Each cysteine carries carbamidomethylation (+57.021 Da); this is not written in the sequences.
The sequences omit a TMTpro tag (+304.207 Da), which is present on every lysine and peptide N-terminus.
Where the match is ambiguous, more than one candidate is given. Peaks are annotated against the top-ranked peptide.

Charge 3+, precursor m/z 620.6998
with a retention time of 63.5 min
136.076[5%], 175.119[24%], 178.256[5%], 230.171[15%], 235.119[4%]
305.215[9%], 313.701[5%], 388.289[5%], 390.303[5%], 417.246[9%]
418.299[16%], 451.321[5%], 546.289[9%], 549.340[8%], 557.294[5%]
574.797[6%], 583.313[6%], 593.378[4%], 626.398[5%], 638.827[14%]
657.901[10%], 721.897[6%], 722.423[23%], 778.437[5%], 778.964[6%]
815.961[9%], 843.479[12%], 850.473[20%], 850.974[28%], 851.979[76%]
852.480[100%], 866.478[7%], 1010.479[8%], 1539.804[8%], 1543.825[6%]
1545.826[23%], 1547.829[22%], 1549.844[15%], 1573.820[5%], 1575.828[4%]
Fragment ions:
ion	m/z
y1	175.119
b7++	722.423
b1	418.299
b9++	843.479
b6++	657.901
intact tag	305.215
y3	417.246
y4	546.289
y8	1010.479
b8++	778.964
y9++	721.897
a1	390.303
b5++	593.378
Best match: LKSTFEELER
ID confidence: probable
Molecular formula: C71[13C]14H140N16[15N]4O25; Calculated mass: 1859.0650 Da; Precursor error: +6.8 ppm; Share of listed intensity explained: 25%; Cleavages seen: 7 of 9; From protein: Nexilin (Nexn, Q7TPW1); Position in protein: 178-187; Measured neutral mass: 1859.078 Da; Residues whose order the peaks leave open: S3-F5

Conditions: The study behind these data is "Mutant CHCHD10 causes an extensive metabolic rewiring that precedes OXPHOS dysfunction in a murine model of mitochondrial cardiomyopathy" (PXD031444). Sample species: Mus musculus. Sample conditions: material: heart. For digestion, trypsin was used. Instrument: Orbitrap Fusion Lumos; fragmentation: HCD.